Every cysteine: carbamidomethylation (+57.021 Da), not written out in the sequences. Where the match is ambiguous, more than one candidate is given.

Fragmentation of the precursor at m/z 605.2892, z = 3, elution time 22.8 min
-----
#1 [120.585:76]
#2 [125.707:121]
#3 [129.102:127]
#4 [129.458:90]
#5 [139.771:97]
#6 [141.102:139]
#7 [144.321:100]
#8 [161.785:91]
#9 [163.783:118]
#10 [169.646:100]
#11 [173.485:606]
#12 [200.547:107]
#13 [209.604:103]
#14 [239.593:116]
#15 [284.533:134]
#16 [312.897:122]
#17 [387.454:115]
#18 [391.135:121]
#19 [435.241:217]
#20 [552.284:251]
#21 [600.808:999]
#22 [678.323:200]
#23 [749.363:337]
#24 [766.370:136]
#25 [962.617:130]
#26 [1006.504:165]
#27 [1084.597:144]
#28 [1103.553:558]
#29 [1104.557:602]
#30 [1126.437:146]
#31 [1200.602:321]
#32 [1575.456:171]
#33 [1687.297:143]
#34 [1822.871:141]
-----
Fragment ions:
ion	m/z
y3 +CKK	435.241
y5 +QD	678.323
y6 +A	749.363
y9 +GSI	1006.504
y10 +P	1103.553
y10(2+)	552.284
y11 +P	1200.602
y11(2+)	600.808
y1-H2O	129.102
y10 iso1	1104.557
Best candidate: ADNNQAPPGSIAQDCKK
Chance of being right: 90%
Calculated mass: 1812.8425 Da
Matched intensity: 53%
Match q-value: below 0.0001
Protein's organism: Homo sapiens
Stretches of unproven order: A1-A6, G9-I11, Q13-D14, C15-K17

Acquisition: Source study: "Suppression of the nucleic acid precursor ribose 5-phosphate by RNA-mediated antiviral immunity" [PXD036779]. The material is from Homo sapiens. Sample details: strain: HEK293 (PKR suppressed); material: cells; time: 48 h after transfection; extract: GFP-Trap pull-down, tryptic digest. The sample was digested using trypsin. The peptides were measured on Orbitrap Fusion.